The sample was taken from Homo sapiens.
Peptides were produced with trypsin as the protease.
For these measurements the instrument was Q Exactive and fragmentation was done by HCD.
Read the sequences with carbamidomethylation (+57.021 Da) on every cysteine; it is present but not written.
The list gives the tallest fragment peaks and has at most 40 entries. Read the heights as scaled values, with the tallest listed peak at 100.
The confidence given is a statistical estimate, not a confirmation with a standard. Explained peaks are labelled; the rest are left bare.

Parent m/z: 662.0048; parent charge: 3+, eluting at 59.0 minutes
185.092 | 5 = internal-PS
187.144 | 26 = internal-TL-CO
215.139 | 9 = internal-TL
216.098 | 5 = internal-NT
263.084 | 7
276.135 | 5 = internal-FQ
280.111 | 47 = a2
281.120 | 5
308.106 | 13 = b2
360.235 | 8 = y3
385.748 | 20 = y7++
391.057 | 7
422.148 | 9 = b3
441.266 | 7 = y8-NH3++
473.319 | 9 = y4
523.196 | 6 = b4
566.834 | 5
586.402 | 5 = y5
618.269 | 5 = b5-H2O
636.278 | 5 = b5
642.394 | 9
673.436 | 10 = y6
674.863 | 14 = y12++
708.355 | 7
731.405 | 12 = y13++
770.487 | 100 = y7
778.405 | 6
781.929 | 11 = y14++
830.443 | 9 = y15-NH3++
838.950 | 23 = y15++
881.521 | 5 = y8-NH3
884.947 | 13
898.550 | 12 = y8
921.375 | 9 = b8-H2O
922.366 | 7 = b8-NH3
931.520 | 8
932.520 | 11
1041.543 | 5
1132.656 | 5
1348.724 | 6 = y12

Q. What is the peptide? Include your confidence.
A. CFNTLTN(deam)SFQPSLLGRK
Confidence in the match: fairly confident, 95%

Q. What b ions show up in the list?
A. b2, b3, b4 and b5.

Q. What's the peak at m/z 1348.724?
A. At m/z 1348.724 the ion is y12, which denotes the last 12 residues (TNSFQPSLLGRK), charge 1+.

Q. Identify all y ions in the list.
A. y3, y4, y5, y6, y7, y8, y12, y13, y14 and y15.